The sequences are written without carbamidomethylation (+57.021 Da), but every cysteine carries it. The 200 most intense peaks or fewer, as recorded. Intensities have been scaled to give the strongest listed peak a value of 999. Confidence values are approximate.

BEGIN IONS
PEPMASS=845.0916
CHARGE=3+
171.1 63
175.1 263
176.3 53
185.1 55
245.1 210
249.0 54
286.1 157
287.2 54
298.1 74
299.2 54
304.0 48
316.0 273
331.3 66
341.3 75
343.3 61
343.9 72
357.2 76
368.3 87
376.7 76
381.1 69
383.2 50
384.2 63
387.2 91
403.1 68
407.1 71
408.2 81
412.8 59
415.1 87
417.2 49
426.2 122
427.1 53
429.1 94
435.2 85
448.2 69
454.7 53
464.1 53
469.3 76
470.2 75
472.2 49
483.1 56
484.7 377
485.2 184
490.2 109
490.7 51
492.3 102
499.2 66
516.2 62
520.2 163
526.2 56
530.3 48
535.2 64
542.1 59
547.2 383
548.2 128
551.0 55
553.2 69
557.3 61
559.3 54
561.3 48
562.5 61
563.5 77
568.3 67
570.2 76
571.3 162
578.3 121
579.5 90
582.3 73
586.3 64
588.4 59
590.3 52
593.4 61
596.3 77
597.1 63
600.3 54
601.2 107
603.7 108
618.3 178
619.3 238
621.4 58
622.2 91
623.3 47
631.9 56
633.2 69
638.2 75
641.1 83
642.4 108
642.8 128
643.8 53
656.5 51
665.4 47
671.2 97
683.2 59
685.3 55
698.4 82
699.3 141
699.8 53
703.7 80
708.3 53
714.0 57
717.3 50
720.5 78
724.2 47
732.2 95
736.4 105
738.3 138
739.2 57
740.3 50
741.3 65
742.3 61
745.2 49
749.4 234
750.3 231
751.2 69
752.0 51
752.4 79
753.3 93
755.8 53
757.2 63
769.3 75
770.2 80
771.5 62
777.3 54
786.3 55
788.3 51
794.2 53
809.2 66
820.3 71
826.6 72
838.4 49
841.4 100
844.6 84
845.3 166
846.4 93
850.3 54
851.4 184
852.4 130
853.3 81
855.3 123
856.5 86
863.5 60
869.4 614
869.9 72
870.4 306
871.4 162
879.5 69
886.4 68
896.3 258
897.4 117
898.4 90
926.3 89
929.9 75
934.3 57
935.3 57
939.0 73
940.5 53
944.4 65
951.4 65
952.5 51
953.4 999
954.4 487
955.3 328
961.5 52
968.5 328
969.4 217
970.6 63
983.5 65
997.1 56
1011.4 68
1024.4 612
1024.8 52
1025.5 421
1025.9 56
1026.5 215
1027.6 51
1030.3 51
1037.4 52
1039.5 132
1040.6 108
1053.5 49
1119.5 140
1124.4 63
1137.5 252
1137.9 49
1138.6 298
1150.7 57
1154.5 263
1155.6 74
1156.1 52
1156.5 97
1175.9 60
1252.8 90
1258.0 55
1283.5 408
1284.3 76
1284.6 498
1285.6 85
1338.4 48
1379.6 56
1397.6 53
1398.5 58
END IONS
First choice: IPTADNASVVADEILAGFMAGSIDR
Match confidence: confident, 98%
Modifications: none
Formula: C109H177N29O38S
Theoretical neutral mass: 2532.2530 Da
Error: -0.0 ppm
Intensity explained: 35%
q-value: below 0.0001
Protein match: ATP synthase gamma chain (atpG, Q112Z7)
Organism: Trichodesmium erythraeum
Observed mass: 2532.253 Da
Residues whose order the peaks leave open: I1-A4, D5-V9, S22-D24
Peak annotations: 175.1 y1 | 383.2 b4 | 472.2 y4-H2O | 484.7 b10++ | 490.2 y4 | 547.2 y5 | 548.2 y5 13C | 578.3 b12++ | 600.3 y6-H2O | 618.3 y6 | 642.4 b13++ | 699.3 b14++ | 749.4 y7 | 753.3 b8-NH3 | 841.4 a9 | 851.4 b9-H2O | 869.4 b9 | 896.3 y8 | 897.4 y8 13C | 953.4 y9 | 954.4 y9 13C | 968.5 b10 | 969.4 b10 13C | 1024.4 y10 | 1039.5 b11 | 1040.6 b11 13C | 1119.5 y11-H2O | 1137.5 y11 | 1154.5 b12 | 1155.6 b12 13C | 1283.5 b13

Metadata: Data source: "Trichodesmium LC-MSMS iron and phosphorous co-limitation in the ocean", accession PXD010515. Sample source (organism): Trichodesmium erythraeum IMS101. Sample conditions: strain: IMS101. The peptides come from proteins digested with trypsin. Data were collected on Orbitrap Fusion. Fragment masses are of low resolution, good to about 0.5 m/z.